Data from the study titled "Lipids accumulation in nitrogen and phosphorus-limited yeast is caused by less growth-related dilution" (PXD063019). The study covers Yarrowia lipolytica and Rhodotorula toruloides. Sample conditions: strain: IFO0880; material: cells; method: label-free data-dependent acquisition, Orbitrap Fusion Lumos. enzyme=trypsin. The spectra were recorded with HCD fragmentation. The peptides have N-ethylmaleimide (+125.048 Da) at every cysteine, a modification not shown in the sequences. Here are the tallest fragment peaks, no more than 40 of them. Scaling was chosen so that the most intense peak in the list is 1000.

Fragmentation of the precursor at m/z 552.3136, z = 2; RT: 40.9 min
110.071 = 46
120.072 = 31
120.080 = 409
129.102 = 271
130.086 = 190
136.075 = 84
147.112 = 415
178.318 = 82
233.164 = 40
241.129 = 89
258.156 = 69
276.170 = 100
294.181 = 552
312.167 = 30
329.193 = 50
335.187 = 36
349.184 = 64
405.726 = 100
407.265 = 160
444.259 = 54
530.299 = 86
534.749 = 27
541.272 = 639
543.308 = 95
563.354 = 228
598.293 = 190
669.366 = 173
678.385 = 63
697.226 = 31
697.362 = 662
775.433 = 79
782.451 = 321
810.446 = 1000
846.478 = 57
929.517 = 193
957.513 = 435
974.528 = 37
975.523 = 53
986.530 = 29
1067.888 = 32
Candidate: TRAPN[Deamidated]GVLFK
Confidence: 99%
Theoretical neutral mass: 1102.6135 Da
Matched intensity: 91%
Neutral mass: 1102.613 Da
Residues the ladder does not order: T1-R2
Fragment ions:
- b8, 810.446
- b7, 697.362
- b5, 541.272
- y2, 294.181
- b9, 957.513
- y1, 147.112
- immonium F, 120.080
- a8, 782.451
- y1-H2O, 129.102
- y5, 563.354
- a9, 929.517
- y1-NH3, 130.086
- b6, 598.293
- a7, 669.366
- y3, 407.265
- b8²⁺, 405.726
- y2-H2O, 276.170
- parent-H2O²⁺, 543.308
- b2-NH3, 241.129
- y7, 775.433
- b2, 258.156
- b7²⁺, 349.184
- y6, 678.385
- y8, 846.478
- b3, 329.193
- b3-NH3, 312.167